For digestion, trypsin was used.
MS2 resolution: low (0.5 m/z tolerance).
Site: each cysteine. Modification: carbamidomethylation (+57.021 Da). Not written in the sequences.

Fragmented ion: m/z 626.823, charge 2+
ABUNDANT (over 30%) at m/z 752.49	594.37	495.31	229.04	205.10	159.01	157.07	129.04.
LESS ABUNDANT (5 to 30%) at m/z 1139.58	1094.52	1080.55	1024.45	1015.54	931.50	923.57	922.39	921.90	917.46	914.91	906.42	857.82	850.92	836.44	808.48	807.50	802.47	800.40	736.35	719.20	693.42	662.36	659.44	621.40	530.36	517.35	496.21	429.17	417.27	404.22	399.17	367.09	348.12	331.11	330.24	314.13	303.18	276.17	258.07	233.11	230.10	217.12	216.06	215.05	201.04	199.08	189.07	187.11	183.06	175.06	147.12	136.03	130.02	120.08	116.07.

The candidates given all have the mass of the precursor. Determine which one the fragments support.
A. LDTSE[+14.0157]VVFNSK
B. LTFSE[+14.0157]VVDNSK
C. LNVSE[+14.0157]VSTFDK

A

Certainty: probable, 90%
Peak annotations: 120.08 is immonium F, 129.04 is y(1)-H2O+, 147.12 is y(1)+, 229.04 is b(2)+, 330.24 is b(3)+, 348.12 is y(3)+, 399.17 is b(4)-H2O+, 417.27 is b(4)+, 495.31 is y(4)+, 496.21 is y(4)+ iso1, 594.37 is y(5)+, 659.44 is b(6)+, 693.42 is y(6)+, 836.44 is y(7)+, 923.57 is y(8)+, 1024.45 is y(9)+, 1139.58 is y(10)+